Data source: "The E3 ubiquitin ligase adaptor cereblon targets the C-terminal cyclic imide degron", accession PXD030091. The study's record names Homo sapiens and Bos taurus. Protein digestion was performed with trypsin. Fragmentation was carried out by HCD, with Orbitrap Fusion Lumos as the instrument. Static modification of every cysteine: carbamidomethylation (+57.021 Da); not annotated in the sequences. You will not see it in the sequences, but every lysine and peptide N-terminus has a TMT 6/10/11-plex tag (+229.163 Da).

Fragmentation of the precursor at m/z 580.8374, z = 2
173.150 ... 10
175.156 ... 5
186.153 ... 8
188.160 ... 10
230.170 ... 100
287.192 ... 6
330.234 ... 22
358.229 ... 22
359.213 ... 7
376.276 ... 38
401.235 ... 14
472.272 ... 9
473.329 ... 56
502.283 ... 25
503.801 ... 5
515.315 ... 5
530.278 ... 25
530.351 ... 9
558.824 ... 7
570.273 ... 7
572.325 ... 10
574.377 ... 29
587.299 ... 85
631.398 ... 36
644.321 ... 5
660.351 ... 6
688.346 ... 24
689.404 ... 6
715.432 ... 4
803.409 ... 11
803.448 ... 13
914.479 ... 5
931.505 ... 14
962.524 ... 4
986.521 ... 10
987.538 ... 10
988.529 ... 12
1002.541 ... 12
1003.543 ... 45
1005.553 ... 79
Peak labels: 376.276 is y1+ +K, 473.329 is y2+ +P, 803.448 is y5+ +DTN, 287.192 is b1+ +G, 358.229 is b2+ +A, 688.346 is b5+ +DTN, 330.234 is a2+, 660.351 is a5+, 572.325 is p-NH3++, 230.170 is whole tag
Candidate: GADTNPK [0.50] or GADNTPK [0.40] or GNEPGTK [0.05]
Observed mass: 1159.660 Da